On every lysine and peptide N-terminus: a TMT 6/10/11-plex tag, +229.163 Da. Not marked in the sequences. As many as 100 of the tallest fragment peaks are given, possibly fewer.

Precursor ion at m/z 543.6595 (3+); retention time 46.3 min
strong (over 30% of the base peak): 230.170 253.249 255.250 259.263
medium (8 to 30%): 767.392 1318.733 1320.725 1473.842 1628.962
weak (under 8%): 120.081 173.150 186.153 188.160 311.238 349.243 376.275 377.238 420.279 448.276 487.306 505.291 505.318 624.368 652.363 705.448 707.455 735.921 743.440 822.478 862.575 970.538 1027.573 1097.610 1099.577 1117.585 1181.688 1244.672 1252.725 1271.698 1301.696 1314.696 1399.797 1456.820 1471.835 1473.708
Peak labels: y1 +K = 376.275; y2 +E = 505.318; y3 +K = 862.575; y6 +GFD = 1181.688; y7 +A = 1252.725; b1 +F = 377.238; b2 +A = 448.276; b3 +G = 505.291; b4 +F = 652.363; b5 +D = 767.392; y2-H2O = 487.306; a1 = 349.243; a2 = 420.279; a4 = 624.368; prec = 1628.962; imm. F = 120.081; tag ion = 230.170
Ranking:
#1 FAGFDKEK (prob. 0.90)
Mods: only the fixed ones
Theoretical neutral mass: 1627.9542 Da
Explained intensity: 24%
Bonds covered: 7 of 7
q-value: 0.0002
Residues the ladder does not order: none

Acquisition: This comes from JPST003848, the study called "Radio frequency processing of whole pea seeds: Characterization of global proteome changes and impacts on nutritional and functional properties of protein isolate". Species sampled: Lathyrus oleraceus subsp. oleraceus. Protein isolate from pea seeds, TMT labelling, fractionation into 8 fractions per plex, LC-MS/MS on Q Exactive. Sample details: material: seed protein isolate. Digestion was done with trypsin. These spectra were measured on Q Exactive.